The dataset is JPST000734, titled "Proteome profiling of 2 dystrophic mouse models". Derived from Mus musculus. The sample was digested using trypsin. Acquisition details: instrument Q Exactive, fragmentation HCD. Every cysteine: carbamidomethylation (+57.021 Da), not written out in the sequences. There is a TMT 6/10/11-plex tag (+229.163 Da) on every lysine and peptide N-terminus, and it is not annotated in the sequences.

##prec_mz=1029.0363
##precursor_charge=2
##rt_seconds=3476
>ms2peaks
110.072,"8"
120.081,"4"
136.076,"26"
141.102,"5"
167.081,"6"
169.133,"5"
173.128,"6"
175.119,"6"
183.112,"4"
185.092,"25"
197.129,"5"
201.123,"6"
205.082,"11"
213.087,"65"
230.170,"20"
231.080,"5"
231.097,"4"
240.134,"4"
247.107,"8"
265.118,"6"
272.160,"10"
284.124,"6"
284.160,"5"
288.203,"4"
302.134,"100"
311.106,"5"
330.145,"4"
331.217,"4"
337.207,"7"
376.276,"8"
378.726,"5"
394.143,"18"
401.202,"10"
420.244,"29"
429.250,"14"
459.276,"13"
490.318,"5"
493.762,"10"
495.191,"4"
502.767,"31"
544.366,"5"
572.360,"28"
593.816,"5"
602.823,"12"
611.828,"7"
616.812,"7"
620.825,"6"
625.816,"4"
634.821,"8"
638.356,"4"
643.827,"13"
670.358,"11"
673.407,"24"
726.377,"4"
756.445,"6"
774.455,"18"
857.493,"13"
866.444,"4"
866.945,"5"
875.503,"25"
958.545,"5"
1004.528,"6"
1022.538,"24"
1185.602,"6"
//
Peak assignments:
  205.08 y2
  302.13 y3
  401.20 y4
  331.22 b1
  459.28 b2
  572.36 b3
  673.41 b4
  774.46 b5
  875.50 b6
  1022.54 b7
  1185.60 b8
  284.12 y3-H2O
  756.45 b5-H2O
  857.49 b6-H2O
  958.55 b7-CH4SO
  1004.53 b7-H2O
  544.37 a3
  169.13 int VP-CO
  173.13 int TV-CO
  183.11 int TV-H2O
  185.09 int PD-CO
  197.13 int VP
  201.12 int TV
  213.09 int PD
  247.11 int YT-H2O
  265.12 int YT
  272.16 int TGL
  311.11 int M(+15.99)Y
  136.08 imm Y
  230.17 cleaved tag
Leading candidate: TQITTTM(+15.99)YTVTGLVPDA
Estimated confidence: 99%
Not ruled out: none in contention
Mods: oxidation on M7 | Formula: C87[13C]4H150N19[15N]O31S | Mass error: -1.0 ppm | Explained intensity: 65% | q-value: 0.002